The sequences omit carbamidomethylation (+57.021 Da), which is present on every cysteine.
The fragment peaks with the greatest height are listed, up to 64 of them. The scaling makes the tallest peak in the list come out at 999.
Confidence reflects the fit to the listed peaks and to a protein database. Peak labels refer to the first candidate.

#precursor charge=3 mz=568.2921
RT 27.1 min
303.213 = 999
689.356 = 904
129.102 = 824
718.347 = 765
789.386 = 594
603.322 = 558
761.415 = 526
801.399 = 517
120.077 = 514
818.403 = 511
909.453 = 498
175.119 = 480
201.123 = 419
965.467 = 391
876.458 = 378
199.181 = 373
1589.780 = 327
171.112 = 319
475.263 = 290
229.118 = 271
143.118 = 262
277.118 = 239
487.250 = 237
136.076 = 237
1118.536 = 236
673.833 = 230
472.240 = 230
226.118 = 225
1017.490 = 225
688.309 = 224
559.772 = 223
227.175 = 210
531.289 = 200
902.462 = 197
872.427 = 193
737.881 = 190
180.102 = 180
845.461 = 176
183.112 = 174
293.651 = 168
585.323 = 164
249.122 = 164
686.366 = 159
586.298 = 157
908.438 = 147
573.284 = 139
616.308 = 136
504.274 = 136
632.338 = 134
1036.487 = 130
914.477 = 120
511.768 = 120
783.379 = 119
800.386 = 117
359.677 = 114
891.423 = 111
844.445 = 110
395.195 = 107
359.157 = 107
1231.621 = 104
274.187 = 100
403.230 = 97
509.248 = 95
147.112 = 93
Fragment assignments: 175.119 y1, 303.213 y2, 475.263 y4, 603.322 y5, 718.347 y6, 359.677 y6^2+, 789.386 y7, 395.195 y7^2+, 902.462 y8, 1017.490 y9, 509.248 y9^2+, 1118.536 y10, 559.772 y10^2+, 1231.621 y11, 616.308 y11^2+, 673.833 y12^2+, 737.881 y13^2+, 1589.780 y14, 229.118 b2, 472.240 b4, 585.323 b5, 686.366 b6, 801.399 b7, 914.477 b8, 586.298 y5-NH3, 293.651 y5-NH3^2+, 783.379 b7-H2O, 201.123 a2, 359.157 internal DKD
Call: IDKDITDLADQGDKR
Estimated probability: 99%
Other possibilities: none in contention
Modifications: none
Precursor mass error: +0.7 ppm
Share of listed intensity explained: 47%
Cleavages seen: 13 of 14
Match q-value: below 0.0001
Measured neutral mass: 1701.854 Da

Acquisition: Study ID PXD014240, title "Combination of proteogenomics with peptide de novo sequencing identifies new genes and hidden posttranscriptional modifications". The biological source of the sample is Sordaria macrospora. Sample conditions: strain: R19027 (wild type); genotype: wild type; genome: PRJNA391581; material: mycelium; time: 7 days; medium: BMM liquid medium; method: trypsin digestion, pH 8. The enzyme used for digestion was trypsin.